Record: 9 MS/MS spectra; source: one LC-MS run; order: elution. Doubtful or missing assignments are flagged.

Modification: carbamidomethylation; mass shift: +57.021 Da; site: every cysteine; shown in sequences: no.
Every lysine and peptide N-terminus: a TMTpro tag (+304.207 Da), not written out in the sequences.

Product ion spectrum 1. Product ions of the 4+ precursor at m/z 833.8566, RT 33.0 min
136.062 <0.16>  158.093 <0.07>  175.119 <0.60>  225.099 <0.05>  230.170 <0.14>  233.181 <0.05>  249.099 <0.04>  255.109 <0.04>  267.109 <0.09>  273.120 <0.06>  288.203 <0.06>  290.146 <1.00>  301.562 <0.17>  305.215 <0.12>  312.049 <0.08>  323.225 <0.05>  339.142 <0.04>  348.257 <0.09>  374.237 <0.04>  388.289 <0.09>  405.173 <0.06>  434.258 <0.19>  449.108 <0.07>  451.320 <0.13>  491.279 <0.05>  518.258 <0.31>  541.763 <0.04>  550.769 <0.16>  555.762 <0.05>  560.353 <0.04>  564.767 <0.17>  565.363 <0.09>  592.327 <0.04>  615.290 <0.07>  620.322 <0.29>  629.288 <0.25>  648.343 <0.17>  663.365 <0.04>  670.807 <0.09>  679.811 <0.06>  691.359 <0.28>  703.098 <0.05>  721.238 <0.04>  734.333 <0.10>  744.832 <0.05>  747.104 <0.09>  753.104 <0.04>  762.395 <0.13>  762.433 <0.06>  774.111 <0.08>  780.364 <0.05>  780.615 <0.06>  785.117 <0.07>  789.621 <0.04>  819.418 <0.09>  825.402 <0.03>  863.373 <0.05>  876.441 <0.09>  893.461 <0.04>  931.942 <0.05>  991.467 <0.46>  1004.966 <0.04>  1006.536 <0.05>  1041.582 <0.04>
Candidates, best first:
1. EGEAAGGDHETES(+79.97)TS(+79.97)DKETDIDDR, probability 25%
2. EGEAAGGDHETES(+79.97)T(+79.97)SDKETDIDDR, probability 20%
3. EGEAAGGDHET(+79.97)ES(+79.97)TSDKETDIDDR, probability 20%
4. EGEAAGGDHET(+79.97)ESTS(+79.97)DKETDIDDR, probability 15%
Too few site-determining ions to place the modification firmly.
Explained peaks, taking the likeliest candidate: 290.146 [y2], 175.119 [y1], 991.467 [b8], 518.258 [y4], 620.322 [b3], 691.359 [b4], 629.288 [b10++], 434.258 [b1], 564.767 [b9++], 648.343 [y8++], 762.395 [b5], 305.215 [whole tag], 734.333 [y6], 819.418 [b6], 876.441 [b7], 267.109 [int. HE], 670.807 [b11-H2O++], 158.093 [y1-NH3], 679.811 [b11++], 273.120 [y2-NH3], 405.173 [y3], 555.762 [b9-H2O++], 863.373 [y7], 491.279 [b2], 663.365 [a4], 592.327 [a3], 249.099 [int. HE-H2O]

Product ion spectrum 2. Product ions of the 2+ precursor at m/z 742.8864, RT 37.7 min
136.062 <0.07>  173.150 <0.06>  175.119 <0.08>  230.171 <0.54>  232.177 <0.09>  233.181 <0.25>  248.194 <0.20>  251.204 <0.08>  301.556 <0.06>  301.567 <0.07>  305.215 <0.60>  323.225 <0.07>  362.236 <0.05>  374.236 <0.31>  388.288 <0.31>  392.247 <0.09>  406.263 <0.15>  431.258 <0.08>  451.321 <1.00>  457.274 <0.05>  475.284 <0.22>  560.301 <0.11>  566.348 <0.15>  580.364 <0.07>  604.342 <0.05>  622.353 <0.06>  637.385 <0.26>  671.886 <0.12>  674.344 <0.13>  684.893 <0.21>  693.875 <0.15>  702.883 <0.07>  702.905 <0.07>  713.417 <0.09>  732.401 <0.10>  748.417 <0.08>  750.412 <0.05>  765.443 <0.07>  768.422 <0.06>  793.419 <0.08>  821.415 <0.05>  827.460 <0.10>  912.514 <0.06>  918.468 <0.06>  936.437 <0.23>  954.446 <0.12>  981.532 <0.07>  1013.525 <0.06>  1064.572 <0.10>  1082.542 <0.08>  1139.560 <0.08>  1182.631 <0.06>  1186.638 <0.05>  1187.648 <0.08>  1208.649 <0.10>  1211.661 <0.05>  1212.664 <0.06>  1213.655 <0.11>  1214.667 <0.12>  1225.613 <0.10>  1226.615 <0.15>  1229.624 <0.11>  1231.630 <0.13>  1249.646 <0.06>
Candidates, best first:
1. TS(+79.97)FQGEK, probability 99%
Protein match: Transmembrane protein 179 (Tmem179, Q8BHH9); Position in protein: 223-229; Organism: Mus musculus; Stretches of unproven order: none
Explained peaks: 451.321 [y1], 305.215 [whole tag], 637.385 [y3], 475.284 [b2-H3PO4], 406.263 [b1], 748.417 [y4-NH3], 981.532 [y6-H3PO4], 580.364 [y2], 765.443 [y4], 622.353 [b3-H3PO4], 912.514 [y5], 750.412 [b4-H3PO4]

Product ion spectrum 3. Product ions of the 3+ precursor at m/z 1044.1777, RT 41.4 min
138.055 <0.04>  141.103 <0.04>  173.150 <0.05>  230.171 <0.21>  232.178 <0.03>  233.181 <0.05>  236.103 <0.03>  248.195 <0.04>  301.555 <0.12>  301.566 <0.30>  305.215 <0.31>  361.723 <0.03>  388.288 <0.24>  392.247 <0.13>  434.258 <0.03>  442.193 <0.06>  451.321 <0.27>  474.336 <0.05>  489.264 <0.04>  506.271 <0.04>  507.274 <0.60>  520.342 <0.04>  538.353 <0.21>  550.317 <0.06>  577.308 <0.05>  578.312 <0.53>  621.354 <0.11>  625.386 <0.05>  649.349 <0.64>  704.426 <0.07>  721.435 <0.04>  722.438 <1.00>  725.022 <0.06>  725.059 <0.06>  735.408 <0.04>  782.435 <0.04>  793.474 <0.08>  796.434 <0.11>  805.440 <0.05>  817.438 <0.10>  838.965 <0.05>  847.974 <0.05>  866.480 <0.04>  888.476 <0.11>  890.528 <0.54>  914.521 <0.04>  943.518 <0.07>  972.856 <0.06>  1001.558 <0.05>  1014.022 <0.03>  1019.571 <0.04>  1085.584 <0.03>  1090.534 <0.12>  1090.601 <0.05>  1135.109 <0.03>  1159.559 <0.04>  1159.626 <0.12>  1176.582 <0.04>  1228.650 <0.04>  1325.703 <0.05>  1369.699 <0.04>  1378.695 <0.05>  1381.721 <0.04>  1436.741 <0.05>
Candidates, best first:
1. SDAAPAASDS(+79.97)KPSS(+79.97)AEPAPSSK, probability 45%
2. SDAAPAASDSKPS(+79.97)S(+79.97)AEPAPSSK, probability 35%
3. SDAAPAASDS(+79.97)KPS(+79.97)SAEPAPSSK, probability 10%
Too few site-determining ions to place the modification firmly.
Protein match: Brain acid soluble protein 1 (Basp1, Q91XV3); Position in protein: 160-181; Organism: Mus musculus
Explained peaks, taking the likeliest candidate: 722.438 [y4], 649.349 [b4], 507.274 [b2], 890.528 [y6], 578.312 [b3], 305.215 [whole tag], 451.321 [y1], 538.353 [y2], 392.247 [b1], 1090.534 [b9], 1159.626 [y9-H3PO4], 888.476 [b7], 796.434 [b11-H3PO4++], 621.354 [a4], 817.438 [b6], 793.474 [y5], 704.426 [y4-H2O], 550.317 [a3], 442.193 [int. PAASD], 1001.558 [y7-H2O], 625.386 [y3], 1090.601 [y8], 520.342 [y2-H2O], 1159.559 [b10-H3PO4], 1019.571 [y7], 489.264 [b2-H2O], 361.723 [y4++]

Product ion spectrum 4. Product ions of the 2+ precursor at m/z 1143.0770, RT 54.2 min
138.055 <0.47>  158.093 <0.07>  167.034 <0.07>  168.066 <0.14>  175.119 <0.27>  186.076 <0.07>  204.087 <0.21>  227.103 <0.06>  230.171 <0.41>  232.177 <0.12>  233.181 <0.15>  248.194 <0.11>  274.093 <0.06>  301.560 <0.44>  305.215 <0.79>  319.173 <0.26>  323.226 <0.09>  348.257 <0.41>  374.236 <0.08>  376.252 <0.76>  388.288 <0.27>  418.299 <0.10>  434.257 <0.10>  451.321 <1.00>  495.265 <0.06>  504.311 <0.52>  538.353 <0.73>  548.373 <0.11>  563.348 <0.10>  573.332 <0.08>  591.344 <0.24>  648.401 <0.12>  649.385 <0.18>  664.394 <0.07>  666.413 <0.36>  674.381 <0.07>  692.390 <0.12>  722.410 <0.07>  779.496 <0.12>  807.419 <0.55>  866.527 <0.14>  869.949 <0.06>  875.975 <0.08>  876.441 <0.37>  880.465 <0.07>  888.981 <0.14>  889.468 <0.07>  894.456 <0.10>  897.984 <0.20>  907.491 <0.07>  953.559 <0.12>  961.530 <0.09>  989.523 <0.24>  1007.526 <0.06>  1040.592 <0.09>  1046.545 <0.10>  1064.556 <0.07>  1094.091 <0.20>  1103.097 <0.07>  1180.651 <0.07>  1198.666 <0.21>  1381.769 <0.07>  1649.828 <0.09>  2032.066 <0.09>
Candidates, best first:
1. AQSTDSLGT(+79.97)SSSLQSK, probability 50%
2. AQSTDS(+79.97)LGTSSSLQSK, probability 45%
Too few site-determining ions to place the modification firmly.
Protein match: Rab GTPase-binding effector protein 1 (Rabep1, O35551); Position in protein: 405-420; Organism: Mus musculus
Explained peaks, taking the likeliest candidate: 451.321 [y1], 305.215 [whole tag], 376.252 [b1], 538.353 [y2], 807.419 [b5], 504.311 [b2], 348.257 [a1], 876.441 [b6-H2O], 666.413 [y3], 989.523 [b7-H2O], 591.344 [b3], 1094.091 [precursor-H3PO4++], 649.385 [y3-NH3], 866.527 [y5], 953.559 [y6], 692.390 [b4], 779.496 [y4], 648.401 [y3-H2O], 1046.545 [b8-H2O], 563.348 [a3], 894.456 [b6], 1040.592 [y7], 1649.828 [b14-H3PO4], 573.332 [b3-H2O], 674.381 [b4-H2O], 1180.651 [y9-H3PO4], 1064.556 [b8], 664.394 [a4], 1007.526 [b7]

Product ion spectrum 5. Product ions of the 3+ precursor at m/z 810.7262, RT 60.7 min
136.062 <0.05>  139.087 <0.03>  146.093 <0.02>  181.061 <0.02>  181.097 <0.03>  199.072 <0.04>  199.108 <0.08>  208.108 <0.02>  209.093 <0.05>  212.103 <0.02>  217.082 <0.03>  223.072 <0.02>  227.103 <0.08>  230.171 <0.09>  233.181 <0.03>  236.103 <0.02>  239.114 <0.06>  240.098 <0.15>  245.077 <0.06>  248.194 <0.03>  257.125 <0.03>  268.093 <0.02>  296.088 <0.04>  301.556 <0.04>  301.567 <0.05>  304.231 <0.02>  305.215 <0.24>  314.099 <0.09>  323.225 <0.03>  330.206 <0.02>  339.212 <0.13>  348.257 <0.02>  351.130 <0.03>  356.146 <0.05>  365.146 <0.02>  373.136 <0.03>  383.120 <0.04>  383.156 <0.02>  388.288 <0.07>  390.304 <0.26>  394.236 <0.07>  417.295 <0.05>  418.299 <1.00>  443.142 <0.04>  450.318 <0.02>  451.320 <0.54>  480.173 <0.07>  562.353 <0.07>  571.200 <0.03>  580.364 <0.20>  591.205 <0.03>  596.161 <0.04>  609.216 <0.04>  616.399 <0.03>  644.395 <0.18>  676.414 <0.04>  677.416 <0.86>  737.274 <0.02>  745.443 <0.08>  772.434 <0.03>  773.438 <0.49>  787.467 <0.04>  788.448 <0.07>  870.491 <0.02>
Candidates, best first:
1. LPEEPSS(+79.97)EDEQQPEK, probability 55%
2. LPEEPS(+79.97)SEDEQQPEK, probability 45%
Too few site-determining ions to place the modification firmly.
Protein match: Intersectin-1 (Itsn1, Q9Z0R4); Position in protein: 329-343; Organism: Mus musculus
Explained peaks, taking the likeliest candidate: 418.299 [b1], 677.416 [y3], 451.320 [y1], 773.438 [b4], 390.304 [a1], 305.215 [whole tag], 580.364 [y2], 644.395 [b3], 339.212 [y3++], 745.443 [a4], 199.108 [int. PE-CO], 227.103 [int. PE], 788.448 [y4-NH3], 562.353 [y2-H2O], 394.236 [y4-H2O++], 245.077 [int. ED], 356.146 [int. PEE], 209.093 [int. PE-H2O], 596.161 [int. PSS(+79.97)ED], 787.467 [y4-H2O], 616.399 [a3], 257.125 [int. QQ], 373.136 [int. DEQ], 217.082 [int. ED-CO], 330.206 [y3-H2O++], 870.491 [b5]

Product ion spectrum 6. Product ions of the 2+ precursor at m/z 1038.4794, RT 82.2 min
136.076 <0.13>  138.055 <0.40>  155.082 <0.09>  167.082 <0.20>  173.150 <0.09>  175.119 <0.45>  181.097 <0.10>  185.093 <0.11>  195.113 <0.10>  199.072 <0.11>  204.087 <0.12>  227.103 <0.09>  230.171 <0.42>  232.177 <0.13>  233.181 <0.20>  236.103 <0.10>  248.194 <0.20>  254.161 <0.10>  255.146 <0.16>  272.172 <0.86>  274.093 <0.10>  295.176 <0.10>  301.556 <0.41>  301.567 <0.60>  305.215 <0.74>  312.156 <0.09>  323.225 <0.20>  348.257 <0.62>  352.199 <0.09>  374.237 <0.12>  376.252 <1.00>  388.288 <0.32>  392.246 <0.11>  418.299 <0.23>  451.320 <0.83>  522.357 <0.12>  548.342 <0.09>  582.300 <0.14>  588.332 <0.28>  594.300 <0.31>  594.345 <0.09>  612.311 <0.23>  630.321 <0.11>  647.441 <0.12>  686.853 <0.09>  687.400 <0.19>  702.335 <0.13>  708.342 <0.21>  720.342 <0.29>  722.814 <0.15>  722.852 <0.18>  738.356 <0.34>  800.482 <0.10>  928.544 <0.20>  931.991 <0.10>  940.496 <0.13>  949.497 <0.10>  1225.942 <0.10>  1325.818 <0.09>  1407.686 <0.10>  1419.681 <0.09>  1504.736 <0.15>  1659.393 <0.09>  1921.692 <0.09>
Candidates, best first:
1. APDVLQVDGS(+79.97)PSSS(+79.97)PR, probability 75%
2. APDVLQVDGS(+79.97)PS(+79.97)SSPR, probability 5%
3. APDVLQVDGS(+79.97)PSS(+79.97)SPR, probability 5%
Too few site-determining ions to place the modification firmly.
Protein match: Cut-like homeobox 1 (Cux1, H3BLJ7); Position in protein: 54-69; Organism: Mus musculus
Explained peaks, taking the likeliest candidate: 376.252 [b1], 272.172 [y2], 305.215 [whole tag], 348.257 [a1], 175.119 [y1], 588.332 [b3], 612.311 [y6-H3PO4], 928.544 [b6], 687.400 [b4], 255.146 [y2-NH3], 800.482 [b5], 254.161 [y2-H2O], 312.156 [int. PDV]

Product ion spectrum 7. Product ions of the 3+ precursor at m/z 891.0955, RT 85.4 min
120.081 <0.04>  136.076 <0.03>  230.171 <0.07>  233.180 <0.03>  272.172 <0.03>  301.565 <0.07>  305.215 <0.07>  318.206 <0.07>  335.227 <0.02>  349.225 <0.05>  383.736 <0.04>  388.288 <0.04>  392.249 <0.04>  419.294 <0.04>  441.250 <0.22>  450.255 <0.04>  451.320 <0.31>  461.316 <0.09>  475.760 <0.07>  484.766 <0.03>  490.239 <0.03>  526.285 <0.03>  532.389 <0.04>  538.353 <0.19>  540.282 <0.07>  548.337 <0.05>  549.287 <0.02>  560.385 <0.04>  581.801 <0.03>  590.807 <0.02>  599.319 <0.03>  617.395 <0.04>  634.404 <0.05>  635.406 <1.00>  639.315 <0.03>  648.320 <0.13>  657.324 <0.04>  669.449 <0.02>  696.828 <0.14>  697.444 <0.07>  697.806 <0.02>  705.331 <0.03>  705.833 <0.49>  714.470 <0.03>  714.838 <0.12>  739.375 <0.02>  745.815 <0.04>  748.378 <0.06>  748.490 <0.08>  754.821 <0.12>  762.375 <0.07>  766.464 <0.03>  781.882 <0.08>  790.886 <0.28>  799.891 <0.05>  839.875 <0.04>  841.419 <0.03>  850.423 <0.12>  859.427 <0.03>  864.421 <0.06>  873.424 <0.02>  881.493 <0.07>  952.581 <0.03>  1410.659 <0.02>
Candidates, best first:
1. RVHS(+79.97)DSET(+79.97)DDIGFIPSK, probability 98%
Protein match: Disks large homolog 4 (Dlg4, Q62108); Position in protein: 475-491; Organism: Mus musculus; Stretches of unproven order: S4-D5, S6-I11, G12-F13
Explained peaks: 635.406 [y3], 451.320 [y1], 441.250 [b5-H3PO4++], 538.353 [y2], 754.821 [b10-H3PO4++], 461.316 [b1], 748.490 [y4], 697.444 [b3], 881.493 [b5-H3PO4], 305.215 [whole tag], 318.206 [y3++], 349.225 [b3++], 532.389 [a2], 120.081 [Imm-F], 839.875 [b12-H3PO4++], 383.736 [b4-H3PO4++], 560.385 [b2], 617.395 [y3-H2O], 490.239 [b5++], 766.464 [b4-H3PO4], 484.766 [b6-H3PO4++], 952.581 [y6], 669.449 [a3], 549.287 [b7-H3PO4++]

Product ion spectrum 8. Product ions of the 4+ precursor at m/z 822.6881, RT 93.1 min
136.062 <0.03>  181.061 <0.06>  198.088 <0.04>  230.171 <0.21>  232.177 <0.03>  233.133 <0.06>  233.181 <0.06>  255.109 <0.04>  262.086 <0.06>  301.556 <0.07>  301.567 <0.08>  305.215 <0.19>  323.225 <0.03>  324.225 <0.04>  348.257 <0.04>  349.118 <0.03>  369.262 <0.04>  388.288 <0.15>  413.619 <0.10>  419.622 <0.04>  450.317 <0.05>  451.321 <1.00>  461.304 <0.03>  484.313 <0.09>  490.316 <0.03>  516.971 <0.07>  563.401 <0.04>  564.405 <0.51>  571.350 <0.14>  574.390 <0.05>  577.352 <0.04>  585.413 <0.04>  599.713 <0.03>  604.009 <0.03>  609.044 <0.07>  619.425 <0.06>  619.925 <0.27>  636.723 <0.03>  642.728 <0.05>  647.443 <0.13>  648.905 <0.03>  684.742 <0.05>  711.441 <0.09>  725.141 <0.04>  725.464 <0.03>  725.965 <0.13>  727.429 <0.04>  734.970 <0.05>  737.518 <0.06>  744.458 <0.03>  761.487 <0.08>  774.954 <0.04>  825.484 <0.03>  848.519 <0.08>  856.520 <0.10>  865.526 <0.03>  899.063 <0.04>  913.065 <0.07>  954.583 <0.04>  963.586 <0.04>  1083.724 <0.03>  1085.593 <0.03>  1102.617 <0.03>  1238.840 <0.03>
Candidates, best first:
1. KKS(+79.97)PDFNLTGSQS(+79.97)NM(+15.99)LK, probability 55%
2. KKS(+79.97)PDFNLTGS(+79.97)QSNM(+15.99)LK, probability 40%
Too few site-determining ions to place the modification firmly.
Protein match: Glutamate receptor ionotropic, NMDA 2A (Grin2a, P35436); Position in protein: 880-896; Organism: Mus musculus
Explained peaks, taking the likeliest candidate: 451.321 [y1], 564.405 [y2], 619.925 [b3-H3PO4++], 305.215 [whole tag], 647.443 [y3-CH4SO], 725.965 [b5-H3PO4++], 856.520 [b7-H3PO4++], 711.441 [y3], 761.487 [y4-CH4SO], 913.065 [b8-H3PO4++], 516.971 [b5+++], 262.086 [int. NM(+15.99)], 737.518 [b1], 963.586 [b9-H3PO4++], 774.954 [b5++], 369.262 [b1++], 585.413 [b2++], 604.009 [b7+++], 1238.840 [b3-H3PO4], 825.484 [y4]

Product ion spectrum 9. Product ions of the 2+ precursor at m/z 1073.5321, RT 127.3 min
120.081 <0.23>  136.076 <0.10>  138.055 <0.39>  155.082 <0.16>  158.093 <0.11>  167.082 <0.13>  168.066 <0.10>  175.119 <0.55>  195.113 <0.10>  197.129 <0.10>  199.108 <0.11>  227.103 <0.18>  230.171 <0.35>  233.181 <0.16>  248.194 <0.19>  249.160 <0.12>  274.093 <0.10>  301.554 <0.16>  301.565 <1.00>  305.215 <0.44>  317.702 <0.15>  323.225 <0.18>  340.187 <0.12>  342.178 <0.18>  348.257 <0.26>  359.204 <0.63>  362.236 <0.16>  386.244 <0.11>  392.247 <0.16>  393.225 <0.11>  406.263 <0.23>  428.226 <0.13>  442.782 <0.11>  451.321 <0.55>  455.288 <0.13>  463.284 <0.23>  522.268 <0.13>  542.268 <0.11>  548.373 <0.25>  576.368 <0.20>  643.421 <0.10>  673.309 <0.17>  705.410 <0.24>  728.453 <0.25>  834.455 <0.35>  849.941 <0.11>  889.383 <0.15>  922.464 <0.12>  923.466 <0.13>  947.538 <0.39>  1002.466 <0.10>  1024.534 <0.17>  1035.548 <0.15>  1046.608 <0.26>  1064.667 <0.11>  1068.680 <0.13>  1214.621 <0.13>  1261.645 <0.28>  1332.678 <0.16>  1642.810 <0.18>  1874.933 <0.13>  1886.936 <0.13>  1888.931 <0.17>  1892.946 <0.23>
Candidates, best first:
1. TGLEELVLSEMNS(+79.97)PSR, probability 99%
Protein match: GRIP1-associated protein 1 (Gripap1, Q8VD04); Position in protein: 608-623; Organism: Mus musculus; Stretches of unproven order: L8-S13, P14-S15
Explained peaks: 359.204 [y3], 175.119 [y1], 305.215 [whole tag], 947.538 [b6], 834.455 [b5], 1046.608 [b7], 548.373 [a3], 705.410 [b4], 463.284 [b2], 406.263 [b1], 576.368 [b3], 342.178 [y3-NH3], 1642.810 [y15-H3PO4], 1024.534 [precursor-H3PO4++], 673.309 [y6-H3PO4], 889.383 [y8-H3PO4], 455.288 [int. ELVL], 428.226 [y4-H3PO4], 1214.621 [y11-H3PO4], 542.268 [y5-H3PO4], 158.093 [y1-NH3], 1002.466 [y9-H3PO4]

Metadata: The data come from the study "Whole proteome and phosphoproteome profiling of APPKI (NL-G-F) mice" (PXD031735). Organism(s): Mus musculus. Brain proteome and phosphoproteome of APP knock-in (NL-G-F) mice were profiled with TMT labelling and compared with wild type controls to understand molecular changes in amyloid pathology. Brains lysed, digested, labeled with 16 TMT tags and pooled; basic pH RP fractionation, 95% phosphopeptide enrichment and 5% whole proteome; nano-LC 2.5 h (proteome) or 4 h (phospho) gradient on Q Exactive HF. Conditions of this sample: material: brain. The proteins had been digested by trypsin. Mass spectrometer Q Exactive HF, fragmentation HCD.